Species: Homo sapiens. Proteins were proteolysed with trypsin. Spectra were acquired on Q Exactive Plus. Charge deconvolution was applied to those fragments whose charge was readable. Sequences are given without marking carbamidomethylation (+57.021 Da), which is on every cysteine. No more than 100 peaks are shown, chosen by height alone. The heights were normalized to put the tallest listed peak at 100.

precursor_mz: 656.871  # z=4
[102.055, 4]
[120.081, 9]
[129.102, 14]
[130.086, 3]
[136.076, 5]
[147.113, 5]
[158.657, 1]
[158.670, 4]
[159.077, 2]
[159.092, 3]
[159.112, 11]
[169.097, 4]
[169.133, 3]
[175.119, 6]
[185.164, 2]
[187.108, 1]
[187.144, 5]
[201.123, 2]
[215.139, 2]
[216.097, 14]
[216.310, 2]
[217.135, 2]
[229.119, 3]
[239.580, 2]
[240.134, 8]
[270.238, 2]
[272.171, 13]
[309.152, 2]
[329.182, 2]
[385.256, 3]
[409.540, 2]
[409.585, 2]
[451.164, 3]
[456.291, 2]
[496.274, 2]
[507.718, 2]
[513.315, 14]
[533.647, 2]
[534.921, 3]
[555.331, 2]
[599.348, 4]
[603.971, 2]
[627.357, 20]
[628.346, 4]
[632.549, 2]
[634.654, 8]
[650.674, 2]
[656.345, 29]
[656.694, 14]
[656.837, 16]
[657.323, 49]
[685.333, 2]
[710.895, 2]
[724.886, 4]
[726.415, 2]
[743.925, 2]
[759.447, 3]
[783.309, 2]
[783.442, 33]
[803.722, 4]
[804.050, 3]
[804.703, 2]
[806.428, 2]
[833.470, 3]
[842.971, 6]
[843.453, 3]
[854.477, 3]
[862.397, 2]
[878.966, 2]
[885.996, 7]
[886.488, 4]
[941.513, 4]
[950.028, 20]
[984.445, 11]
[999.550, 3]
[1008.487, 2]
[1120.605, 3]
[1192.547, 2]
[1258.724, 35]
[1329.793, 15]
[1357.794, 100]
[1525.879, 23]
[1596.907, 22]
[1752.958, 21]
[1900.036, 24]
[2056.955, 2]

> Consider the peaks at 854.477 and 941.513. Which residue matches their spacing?
The difference is 87.036, which corresponds to serine (S), residue mass 87.032.

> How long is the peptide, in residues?
26 amino acid residues.

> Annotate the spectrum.
175.119 (y1), 272.171 (y2), 385.256 (y3), 456.291 (y4), 513.315 (y5), 627.357 (y6), 726.415 (y7), 783.442 (y8), 854.477 (y9), 941.513 (y10), 878.966 (y19^2), 1258.724 (b11), 1357.794 (b12), 1525.879 (b14), 1596.907 (b15), 885.996 (b17^2), 950.028 (b19^2), 999.550 (b20^2), 1120.605 (b23^2), 833.470 (b16-H2O^2), 1752.958 (b17-H2O), 1329.793 (a12), 159.077 (int. AS), 169.097 (int. PA), 216.097 (int. SAG), 240.134 (int. PAA), 102.055 (immonium E), 136.076 (immonium Y)

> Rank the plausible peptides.
RRSEILLGYLGVPAASSAGVNGALPR, probability 99%

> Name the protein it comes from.
Mitoguardin 2 (MIGA2, Q7L4E1), residues 559 to 584.

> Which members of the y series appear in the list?
y1, y2, y3, y4, y5, y6, y7, y8, y9, y10 and y19.

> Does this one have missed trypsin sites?
Count: 2. Location: after R1 and R2.